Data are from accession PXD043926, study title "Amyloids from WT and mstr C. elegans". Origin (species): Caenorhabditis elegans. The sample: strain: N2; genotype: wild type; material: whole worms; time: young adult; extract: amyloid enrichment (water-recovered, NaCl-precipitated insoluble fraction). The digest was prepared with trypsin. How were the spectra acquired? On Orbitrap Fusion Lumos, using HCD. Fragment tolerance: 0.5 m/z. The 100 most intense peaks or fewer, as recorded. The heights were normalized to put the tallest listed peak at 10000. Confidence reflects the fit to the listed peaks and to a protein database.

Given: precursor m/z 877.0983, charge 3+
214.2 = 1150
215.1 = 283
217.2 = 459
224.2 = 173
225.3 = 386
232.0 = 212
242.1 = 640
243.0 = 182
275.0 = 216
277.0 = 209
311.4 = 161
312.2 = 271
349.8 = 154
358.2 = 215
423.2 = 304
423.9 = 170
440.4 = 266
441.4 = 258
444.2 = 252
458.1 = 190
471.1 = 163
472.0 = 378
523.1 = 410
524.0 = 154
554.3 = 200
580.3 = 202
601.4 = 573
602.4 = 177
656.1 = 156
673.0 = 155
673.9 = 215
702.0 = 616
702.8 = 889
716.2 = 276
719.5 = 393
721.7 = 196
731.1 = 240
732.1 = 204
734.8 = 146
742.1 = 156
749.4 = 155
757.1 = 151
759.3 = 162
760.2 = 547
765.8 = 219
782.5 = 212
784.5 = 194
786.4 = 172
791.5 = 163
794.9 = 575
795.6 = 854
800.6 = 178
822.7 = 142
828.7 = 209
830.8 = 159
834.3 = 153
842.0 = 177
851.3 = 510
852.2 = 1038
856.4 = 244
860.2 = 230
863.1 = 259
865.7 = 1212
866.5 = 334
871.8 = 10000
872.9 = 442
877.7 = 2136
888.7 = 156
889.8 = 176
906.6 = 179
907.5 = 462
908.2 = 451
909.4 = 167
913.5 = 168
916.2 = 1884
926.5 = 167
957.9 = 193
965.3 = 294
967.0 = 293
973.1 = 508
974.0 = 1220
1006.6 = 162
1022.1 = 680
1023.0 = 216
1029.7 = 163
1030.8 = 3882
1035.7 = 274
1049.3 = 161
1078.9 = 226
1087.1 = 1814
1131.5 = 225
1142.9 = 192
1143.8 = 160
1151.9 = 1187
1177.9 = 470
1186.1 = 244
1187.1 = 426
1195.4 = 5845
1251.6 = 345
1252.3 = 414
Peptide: QLSELNDQLADNEDRTADVQRAK
Conf.: 0.99
Calculated mass: 2628.2739 Da | Matched intensity: 9% | Backbone bonds with an ion: 6 of 22 | Species: Caenorhabditis elegans | Observed mass: 2628.273 Da
Peak identities: 601.4 y5 | 702.0 y12 2+ | 794.9 y14 2+ | 851.3 y15 2+ | 973.1 y17 2+ | 242.1 b2 | 312.2 b3-NH3 | 214.2 a2 | 602.4 y5 iso1